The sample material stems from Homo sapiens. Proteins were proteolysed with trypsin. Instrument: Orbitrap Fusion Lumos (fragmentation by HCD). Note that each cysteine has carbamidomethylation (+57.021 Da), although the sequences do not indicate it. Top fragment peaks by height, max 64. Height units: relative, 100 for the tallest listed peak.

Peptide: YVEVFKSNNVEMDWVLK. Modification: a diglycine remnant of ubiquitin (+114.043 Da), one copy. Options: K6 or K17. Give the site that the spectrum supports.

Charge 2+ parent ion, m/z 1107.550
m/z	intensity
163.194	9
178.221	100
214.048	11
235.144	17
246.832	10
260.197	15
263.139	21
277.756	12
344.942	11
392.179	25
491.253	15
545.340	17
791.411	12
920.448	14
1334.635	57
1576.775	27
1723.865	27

K6 accounts for y2+ at 260.197, y4+ at 545.340 and y11+ at 1334.635, which K17 cannot do. The site is K6, that is, YVEVFK[GG]SNNVEMDWVLK.

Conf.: almost certain
Peaks accounted for: 260.197 (y2+), 545.340 (y4+), 791.411 (y6+), 920.448 (y7+), 1334.635 (y11+), 1576.775 (y12+), 1723.865 (y13+), 263.139 (b2+), 392.179 (b3+), 491.253 (b4+), 235.144 (a2+)